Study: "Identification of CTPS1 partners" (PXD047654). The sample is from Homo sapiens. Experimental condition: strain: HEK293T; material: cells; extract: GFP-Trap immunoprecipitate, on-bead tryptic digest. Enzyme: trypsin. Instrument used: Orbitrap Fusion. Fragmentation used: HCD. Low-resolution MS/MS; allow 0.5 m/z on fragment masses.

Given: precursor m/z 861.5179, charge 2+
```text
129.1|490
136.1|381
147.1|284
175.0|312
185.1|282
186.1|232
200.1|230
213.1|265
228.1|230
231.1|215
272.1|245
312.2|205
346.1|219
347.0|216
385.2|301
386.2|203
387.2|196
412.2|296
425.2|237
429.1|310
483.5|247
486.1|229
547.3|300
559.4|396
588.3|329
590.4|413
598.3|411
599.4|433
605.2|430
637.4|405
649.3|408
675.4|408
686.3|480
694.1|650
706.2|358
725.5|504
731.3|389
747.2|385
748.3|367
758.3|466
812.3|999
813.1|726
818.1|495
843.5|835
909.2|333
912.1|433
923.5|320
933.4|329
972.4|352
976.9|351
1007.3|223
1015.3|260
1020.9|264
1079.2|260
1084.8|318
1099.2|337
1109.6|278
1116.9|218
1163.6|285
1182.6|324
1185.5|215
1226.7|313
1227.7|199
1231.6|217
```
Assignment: VLVLAPTRELANQVAK (confidence 99%)
Modifications: none
Formula: C77H136N22O22
Cleavages seen: 7 of 15
Fragment matches:
ion	m/z
y1	147.1
y5	559.4
y11	1226.7
y12²⁺	649.3
y13²⁺	706.2
y15²⁺	812.3
b2	213.1
b3	312.2
b4	425.2
b11	1163.6
y1-H2O	129.1
y2-H2O	200.1
a2	185.1
y11+i	1227.7